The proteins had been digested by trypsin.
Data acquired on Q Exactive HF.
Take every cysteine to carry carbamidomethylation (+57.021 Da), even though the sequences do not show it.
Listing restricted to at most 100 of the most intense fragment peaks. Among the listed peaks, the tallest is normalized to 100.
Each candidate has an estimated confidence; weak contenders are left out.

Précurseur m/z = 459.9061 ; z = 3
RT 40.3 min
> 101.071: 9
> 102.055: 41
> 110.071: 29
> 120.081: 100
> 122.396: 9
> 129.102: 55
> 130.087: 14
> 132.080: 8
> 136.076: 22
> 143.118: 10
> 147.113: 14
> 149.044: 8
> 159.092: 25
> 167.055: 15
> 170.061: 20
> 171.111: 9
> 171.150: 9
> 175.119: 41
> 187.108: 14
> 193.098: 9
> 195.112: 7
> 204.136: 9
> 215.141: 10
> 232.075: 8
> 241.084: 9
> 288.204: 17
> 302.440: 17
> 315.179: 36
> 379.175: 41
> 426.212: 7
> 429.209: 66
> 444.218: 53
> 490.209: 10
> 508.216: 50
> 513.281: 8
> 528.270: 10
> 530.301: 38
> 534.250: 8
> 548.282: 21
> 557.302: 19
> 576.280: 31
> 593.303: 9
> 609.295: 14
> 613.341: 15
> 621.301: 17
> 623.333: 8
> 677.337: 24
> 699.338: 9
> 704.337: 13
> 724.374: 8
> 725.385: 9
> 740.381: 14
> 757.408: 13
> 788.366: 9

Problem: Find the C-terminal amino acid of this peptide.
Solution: R = arginine.

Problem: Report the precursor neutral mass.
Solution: M = (m/z − 1.00728) × 3 = 1376.696 Da.

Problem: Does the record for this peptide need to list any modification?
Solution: Yes, it carries oxidation on M10.

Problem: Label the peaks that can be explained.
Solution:
* 175.119 = y1 +R
* 379.175 = y3 +GM[Oxidation]
* 508.216 = y4 +E
* 621.301 = y5 +L
* 129.102 = b2 2+ +KK
* 757.408 = b6
* 315.179 = y3-CH4SO
* 444.218 = y4-CH4SO
* 490.209 = y4-H2O
* 557.302 = y5-CH4SO
* 740.381 = b6-NH3
* 102.055 = E immonium

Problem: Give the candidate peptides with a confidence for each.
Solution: KKLEEELEGM[Oxidation]R (confidence 99%)

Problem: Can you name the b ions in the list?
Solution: b2 and b6.

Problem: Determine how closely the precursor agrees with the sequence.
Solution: Calculated m/z: 459.9063; error: -0.4 ppm.